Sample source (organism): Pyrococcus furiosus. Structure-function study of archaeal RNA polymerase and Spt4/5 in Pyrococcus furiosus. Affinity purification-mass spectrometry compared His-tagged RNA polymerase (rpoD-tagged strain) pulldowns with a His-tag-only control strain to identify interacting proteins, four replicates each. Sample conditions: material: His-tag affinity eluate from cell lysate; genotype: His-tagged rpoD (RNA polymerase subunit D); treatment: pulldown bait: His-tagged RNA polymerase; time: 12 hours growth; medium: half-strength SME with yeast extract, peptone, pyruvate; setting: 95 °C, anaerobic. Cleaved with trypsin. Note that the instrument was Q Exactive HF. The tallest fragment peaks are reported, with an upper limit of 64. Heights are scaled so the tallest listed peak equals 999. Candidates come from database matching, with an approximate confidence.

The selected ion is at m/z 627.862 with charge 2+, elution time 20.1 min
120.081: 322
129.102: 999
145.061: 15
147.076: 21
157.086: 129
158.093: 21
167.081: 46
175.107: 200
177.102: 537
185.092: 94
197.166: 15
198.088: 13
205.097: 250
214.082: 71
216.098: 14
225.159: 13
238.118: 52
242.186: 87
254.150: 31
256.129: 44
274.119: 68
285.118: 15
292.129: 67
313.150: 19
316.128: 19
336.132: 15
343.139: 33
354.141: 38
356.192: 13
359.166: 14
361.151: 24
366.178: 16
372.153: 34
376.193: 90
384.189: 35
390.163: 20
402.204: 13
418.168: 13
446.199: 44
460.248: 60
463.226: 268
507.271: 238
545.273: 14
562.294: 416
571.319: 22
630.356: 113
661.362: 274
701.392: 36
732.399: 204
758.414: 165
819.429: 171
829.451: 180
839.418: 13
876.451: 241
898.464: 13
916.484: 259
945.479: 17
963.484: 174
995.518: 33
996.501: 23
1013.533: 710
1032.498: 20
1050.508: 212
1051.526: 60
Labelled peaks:
| m/z | ion |
|---|---|
| 158.093 | y1-NH3 |
| 198.088 | int SAG-H2O |
| 216.098 | int SAG |
| 225.159 | b2-NH3 |
| 238.118 | int PSA-H2O |
| 242.186 | b2 |
| 256.129 | int PSA |
| 313.150 | int PSAG |
| 384.189 | int PSAGA |
| 460.248 | y4 |
| 507.271 | y11^2+ |
| 571.319 | y12^2+ |
| 630.356 | y6 |
| 701.392 | y7 |
| 758.414 | y8 |
| 829.451 | y9 |
| 916.484 | y10 |
| 995.518 | y11-H2O |
| 996.501 | y11-NH3 |
| 1013.533 | y11 |
Candidate: LKPSAGAGIGVER (99%)
Modifications: none; Calculated mass: 1253.7092 Da; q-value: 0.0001; Protein: Asparagine synthetase (PFDSM3638_09825, A0A5C0XQN1); Protein positions: 255-267; Organism: Pyrococcus furiosus; Observed mass: 1253.709 Da; Stretches of unproven order: G8-I9, G10-R13